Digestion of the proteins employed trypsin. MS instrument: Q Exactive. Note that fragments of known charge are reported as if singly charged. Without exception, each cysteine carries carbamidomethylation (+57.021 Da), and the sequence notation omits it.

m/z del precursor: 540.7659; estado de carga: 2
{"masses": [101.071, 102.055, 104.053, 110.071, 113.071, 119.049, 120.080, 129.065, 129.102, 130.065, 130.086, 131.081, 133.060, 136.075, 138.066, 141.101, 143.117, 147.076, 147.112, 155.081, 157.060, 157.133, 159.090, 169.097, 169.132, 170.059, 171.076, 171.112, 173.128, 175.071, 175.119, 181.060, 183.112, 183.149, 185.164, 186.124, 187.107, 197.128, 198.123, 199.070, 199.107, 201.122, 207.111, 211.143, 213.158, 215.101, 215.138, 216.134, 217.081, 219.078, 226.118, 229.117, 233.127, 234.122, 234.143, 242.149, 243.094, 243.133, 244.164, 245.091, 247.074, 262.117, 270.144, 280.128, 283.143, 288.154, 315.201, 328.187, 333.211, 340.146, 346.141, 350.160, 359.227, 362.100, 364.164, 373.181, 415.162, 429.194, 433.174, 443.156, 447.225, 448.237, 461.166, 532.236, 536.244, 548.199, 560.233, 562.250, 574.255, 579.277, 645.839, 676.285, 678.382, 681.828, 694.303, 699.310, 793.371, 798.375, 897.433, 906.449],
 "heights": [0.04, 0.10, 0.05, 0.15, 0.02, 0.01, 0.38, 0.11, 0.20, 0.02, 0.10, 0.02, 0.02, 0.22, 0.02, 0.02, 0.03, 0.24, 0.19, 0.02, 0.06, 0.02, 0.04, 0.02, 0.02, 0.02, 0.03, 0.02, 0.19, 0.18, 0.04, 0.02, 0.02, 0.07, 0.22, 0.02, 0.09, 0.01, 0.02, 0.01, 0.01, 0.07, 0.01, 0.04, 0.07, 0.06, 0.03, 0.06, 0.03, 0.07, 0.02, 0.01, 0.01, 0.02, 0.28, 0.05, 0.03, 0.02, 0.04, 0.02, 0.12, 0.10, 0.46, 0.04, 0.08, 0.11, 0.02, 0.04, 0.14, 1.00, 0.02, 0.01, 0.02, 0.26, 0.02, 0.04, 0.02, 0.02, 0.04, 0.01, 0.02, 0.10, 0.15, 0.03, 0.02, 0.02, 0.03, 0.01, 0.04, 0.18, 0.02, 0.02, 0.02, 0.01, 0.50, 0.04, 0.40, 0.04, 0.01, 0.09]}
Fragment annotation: 147.112 y1; 234.143 y2; 333.211 y3; 448.237 y4; 579.277 y5; 694.303 y6; 793.371 y7; 906.449 y8; 175.071 b2; 288.154 b3; 129.102 y1-H2O; 130.086 y1-NH3; 216.134 y2-H2O; 315.201 y3-H2O; 562.250 y5-NH3; 157.060 b2-H2O; 270.144 b3-H2O; 147.076 a2; 328.187 internal LVD; 346.141 internal VDM; 362.100 internal DMD; 433.174 internal MDVS; 461.166 internal VDMD; 104.053 immonium M
Suggested sequence: SSLVDMDVSK
Assignment confidence: 0.99
Mods: none
Monoisotopic mass: 1079.5169 Da
Precursor mass error: +0.3 ppm
Explained intensity: 46%
Cleavages seen: 8 of 9
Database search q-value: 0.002
Residues the ladder does not order: none